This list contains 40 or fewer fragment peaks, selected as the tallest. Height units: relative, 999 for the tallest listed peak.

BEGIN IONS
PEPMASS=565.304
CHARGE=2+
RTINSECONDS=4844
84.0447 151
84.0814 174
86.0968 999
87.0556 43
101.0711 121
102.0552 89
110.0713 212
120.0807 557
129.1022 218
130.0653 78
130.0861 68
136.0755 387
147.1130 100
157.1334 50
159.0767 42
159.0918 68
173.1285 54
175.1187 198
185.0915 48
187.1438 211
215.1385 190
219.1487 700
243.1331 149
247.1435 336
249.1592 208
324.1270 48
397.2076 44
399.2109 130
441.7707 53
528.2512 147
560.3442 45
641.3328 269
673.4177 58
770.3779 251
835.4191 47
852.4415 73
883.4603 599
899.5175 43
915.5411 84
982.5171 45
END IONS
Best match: FVLELESHR
How sure: 99%
Modifications: none
Elemental formula: C51H80N14O15
Monoisotopic mass: 1128.5928 Da
Intensity explained: 67%
Bond coverage: 6 of 8
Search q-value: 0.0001
Observed mass: 1128.593 Da
Residues whose order the peaks leave open: F1-V2, S7-H8
Interpreted peaks: immonium E-H2O at 84.0447 | immonium L/I at 86.0968 | immonium E at 102.0552 | immonium H at 110.0713 | immonium F at 120.0807 | y1 at 175.1187 | int. LE-CO at 215.1385 | a2 at 219.1487 | int. LE at 243.1331 | b2 at 247.1435 | y3 at 399.2109 | y4 at 528.2512 | y5 at 641.3328 | y6 at 770.3779 | y7 at 883.4603

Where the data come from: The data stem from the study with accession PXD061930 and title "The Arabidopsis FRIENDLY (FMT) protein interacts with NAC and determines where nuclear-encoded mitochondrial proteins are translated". The sample was prepared from Arabidopsis thaliana. Sample conditions: material: seedlings; time: 8 days growth, 6 h biotin labelling; medium: liquid medium; extract: streptavidin-purified biotinylated proteins, on-bead trypsin digest. Digestion was done with trypsin. Instrument: Q Exactive Plus.